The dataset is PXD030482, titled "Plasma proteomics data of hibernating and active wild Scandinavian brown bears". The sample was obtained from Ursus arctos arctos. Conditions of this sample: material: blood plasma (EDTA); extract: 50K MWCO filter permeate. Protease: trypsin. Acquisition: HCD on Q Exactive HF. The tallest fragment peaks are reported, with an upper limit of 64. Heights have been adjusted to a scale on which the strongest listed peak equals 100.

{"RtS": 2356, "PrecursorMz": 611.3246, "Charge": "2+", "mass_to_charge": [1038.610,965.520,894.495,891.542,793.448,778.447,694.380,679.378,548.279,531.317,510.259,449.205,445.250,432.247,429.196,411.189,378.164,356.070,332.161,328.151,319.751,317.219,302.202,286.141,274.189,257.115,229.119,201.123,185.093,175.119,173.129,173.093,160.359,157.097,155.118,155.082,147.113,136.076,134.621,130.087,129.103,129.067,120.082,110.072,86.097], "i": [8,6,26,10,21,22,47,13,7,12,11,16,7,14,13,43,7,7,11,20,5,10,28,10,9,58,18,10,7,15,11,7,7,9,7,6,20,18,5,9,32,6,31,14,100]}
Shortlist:
* [Formyl]-DLATVYVDAVK, 0.90
Mods: formylation on the N-terminus; Monoisotopic mass: 1220.6289 Da; Mass error: +4.7 ppm; Explained intensity: 70%; Backbone bonds with an ion: 8 of 10; Precursor neutral mass: 1220.635 Da
Interpreted peaks:
86.097 immonium L/I
257.115 b2
694.380 y6
411.189 b4-H2O
129.103 y1-H2O
894.495 y8
793.448 y7
147.113 y1
328.151 b3
229.119 a2
136.076 immonium Y
449.205 internal YVDA
432.247 y4
429.196 b4
531.317 y5
510.259 b5-H2O
173.129 internal TV-CO
286.141 internal VDA
317.219 y3
201.123 internal TV
130.087 y1-NH3
378.164 internal YVD
173.093 internal AT
155.082 internal AT-H2O